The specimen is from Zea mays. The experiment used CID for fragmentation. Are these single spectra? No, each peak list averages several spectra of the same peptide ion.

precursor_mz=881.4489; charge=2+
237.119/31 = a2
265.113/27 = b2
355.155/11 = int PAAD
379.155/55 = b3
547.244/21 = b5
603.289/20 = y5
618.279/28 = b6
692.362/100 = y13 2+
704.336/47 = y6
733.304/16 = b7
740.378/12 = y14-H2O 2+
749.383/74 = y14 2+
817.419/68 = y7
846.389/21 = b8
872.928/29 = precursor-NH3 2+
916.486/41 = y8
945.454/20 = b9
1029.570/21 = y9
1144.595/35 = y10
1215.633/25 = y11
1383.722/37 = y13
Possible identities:
1) TYNPAADLVLTEETPK (prob. 0.99)
Chemical formula: C78H124N18O28
Calculated monoisotopic mass: 1760.8832 Da
Explained intensity: 100%
Bonds covered: 9 of 15
Order not fixed by the main ion series: T1-Y2, P4-A5, E12-K16